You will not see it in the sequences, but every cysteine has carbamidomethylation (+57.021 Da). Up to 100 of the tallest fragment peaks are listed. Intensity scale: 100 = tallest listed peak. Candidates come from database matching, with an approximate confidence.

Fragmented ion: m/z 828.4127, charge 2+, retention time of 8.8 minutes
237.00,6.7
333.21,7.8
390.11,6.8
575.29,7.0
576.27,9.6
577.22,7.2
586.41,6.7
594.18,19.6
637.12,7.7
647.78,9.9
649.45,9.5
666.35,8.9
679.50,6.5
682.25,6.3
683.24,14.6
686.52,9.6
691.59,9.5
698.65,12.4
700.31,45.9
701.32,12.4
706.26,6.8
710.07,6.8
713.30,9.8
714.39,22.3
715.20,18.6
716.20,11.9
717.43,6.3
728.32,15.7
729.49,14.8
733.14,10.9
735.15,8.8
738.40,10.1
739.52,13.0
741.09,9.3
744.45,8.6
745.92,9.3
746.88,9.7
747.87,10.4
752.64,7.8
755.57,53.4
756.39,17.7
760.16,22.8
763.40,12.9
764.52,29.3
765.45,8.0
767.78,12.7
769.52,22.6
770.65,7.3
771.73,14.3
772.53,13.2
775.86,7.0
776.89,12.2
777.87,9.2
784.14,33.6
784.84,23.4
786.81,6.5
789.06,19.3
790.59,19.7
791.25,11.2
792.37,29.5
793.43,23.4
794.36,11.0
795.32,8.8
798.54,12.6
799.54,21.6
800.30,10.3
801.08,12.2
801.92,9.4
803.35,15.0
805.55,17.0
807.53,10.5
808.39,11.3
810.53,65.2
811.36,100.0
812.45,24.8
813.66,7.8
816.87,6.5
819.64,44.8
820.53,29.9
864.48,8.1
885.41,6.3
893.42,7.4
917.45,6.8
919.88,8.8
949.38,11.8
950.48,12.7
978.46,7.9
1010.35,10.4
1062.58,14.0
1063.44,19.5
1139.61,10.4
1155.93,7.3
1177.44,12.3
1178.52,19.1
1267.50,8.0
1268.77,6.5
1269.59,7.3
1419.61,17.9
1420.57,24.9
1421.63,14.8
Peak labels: 237.00 = b2, 333.21 = b3-18, 576.27 = b5-18, 594.18 = b5, 679.50 = a6, 755.57 = b13^2, 764.52 = b7, 765.45 = b7 isotope, 819.64 = precursor-18^2, 949.38 = y8, 1062.58 = y9, 1177.44 = y10, 1267.50 = b11, 1419.61 = y12
Putative peptide: HVNKDLGNMEENKK [0.99]
PTMs: none | Formula: C68H114N22O24S | Calculated mass: 1654.8097 Da | Mass error: +0.7 ppm | Source protein: CD166 antigen (Alcam, Q61490) | Position in protein: 560-573 | Organism: Mus musculus | Residues whose order the peaks leave open: H1-V2, N3-K4, N8-E11, N12-K13

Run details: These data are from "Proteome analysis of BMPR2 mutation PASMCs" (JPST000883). Taxonomy: Mus musculus. Experimental condition: material: pulmonary artery smooth muscle cells; genotype: BMPR2 mutant, PERK conditional knockout; treatment: hypoxia. Enzyme used for proteolysis: trypsin. Measured on Orbitrap Fusion ETD. Fragment tolerance: 0.5 m/z.